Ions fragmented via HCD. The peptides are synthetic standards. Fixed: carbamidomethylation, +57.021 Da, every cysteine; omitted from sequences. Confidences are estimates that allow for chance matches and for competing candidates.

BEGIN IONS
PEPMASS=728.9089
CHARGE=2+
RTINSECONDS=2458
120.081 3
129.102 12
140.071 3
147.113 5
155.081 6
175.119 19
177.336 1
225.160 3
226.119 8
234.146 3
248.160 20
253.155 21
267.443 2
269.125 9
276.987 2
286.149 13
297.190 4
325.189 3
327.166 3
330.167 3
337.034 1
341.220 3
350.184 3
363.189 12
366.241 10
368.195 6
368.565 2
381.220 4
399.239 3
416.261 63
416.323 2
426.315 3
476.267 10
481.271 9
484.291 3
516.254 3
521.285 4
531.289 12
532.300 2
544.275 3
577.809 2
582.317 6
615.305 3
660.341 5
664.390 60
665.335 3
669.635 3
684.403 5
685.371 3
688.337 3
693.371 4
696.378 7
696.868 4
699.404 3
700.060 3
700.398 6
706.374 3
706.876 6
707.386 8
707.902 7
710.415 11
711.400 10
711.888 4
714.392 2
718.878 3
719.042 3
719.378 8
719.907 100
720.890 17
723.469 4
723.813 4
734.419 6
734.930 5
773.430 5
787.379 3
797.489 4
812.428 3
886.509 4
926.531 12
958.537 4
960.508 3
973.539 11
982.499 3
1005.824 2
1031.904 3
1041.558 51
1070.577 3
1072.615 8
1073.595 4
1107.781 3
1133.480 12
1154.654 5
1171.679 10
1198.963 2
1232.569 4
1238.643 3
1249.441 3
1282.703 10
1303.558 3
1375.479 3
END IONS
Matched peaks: 175.119 y1, 269.125 b2-NH3, 286.149 b2, 368.195 b3-NH3, 399.239 y3-NH3, 416.261 y3, 484.291 b4, 521.285 b9++, 531.289 y4, 660.341 y5, 664.390 y11++, 684.403 b6, 719.907 precursor-H2O++, 773.430 y6, 797.489 b7, 886.509 y7, 926.531 b8, 973.539 y8, 1041.558 b9, 1072.615 y9, 1154.654 b10, 1171.679 y10, 1282.703 b11
Putative IDs: {"ERVVSLIEDLQR": 0.99}
PTMs: none
Formula: C62H109N19O21
Mass error: -0.9 ppm
Explained intensity: 52%
Backbone bonds with an ion: 11 of 11
Neutral mass: 1455.803 Da
Stretches of unproven order: none